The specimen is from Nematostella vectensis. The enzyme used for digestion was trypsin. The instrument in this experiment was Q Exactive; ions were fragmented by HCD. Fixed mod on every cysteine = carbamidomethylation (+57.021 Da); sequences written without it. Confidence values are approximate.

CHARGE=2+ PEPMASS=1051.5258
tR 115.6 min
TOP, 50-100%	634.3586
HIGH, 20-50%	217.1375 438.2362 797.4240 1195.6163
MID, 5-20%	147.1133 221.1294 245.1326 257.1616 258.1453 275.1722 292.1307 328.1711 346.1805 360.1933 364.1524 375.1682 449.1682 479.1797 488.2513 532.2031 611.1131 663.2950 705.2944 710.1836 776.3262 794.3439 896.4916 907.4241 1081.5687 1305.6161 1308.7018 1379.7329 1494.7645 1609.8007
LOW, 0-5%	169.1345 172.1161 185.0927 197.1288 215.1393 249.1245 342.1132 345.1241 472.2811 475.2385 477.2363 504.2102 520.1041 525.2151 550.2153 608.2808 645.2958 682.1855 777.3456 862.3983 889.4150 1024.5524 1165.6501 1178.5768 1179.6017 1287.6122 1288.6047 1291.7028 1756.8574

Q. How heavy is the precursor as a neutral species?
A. The neutral mass is 2101.037 Da, from (m/z − 1.00728) × 2.

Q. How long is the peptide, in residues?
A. A total of 18 residues.

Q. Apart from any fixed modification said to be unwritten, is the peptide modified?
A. None.

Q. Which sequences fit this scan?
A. MLTFDDAINGQVYPVYQK - near certain, 99%

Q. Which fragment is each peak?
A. 147.1133 -> y1 +K, 275.1722 -> y2 +Q, 438.2362 -> y3 +Y, 634.3586 -> y5 +PV, 797.4240 -> y6 +Y, 896.4916 -> y7 +V, 1024.5524 -> y8 +Q, 1081.5687 -> y9 +G, 1195.6163 -> y10 +N, 1308.7018 -> y11 +I, 1379.7329 -> y12 +A, 1494.7645 -> y13 +D, 1609.8007 -> y14 +D, 1756.8574 -> y15 +F, 245.1326 -> b2 +ML, 346.1805 -> b3 +T, 608.2808 -> b5 +FD, 794.3439 -> b7 +DA, 907.4241 -> b8 +I, 1305.6161 -> b12, 257.1616 -> y2-H2O, 258.1453 -> y2-NH3, 1178.5768 -> y10-NH3, 328.1711 -> b3-H2O, 475.2385 -> b4-H2O, 705.2944 -> b6-H2O, 776.3262 -> b7-H2O, 889.4150 -> b8-H2O, 1287.6122 -> b12-H2O, 1288.6047 -> b12-NH3, 217.1375 -> a2, 169.1345 -> internal-PV-CO, 197.1288 -> internal-PV, 215.1393 -> internal-LT, 221.1294 -> internal-TF-CO, 249.1245 -> internal-TF, 292.1307 -> internal-YQ, 360.1933 -> internal-VYP, 364.1524 -> internal-TFD, 449.1682 -> internal-FDDA, 477.2363 -> internal-LTFD, 479.1797 -> internal-TFDD, 488.2513 -> internal-QVYP

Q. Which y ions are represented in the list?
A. y1, y2, y3, y5, y6, y7, y8, y9, y10, y11, y12, y13, y14 and y15.

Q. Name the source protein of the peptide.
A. NodB homology domain-containing protein (NEMVEDRAFT_v1g140878, A7T0W4), residues 35 to 52.

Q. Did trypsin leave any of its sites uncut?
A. No.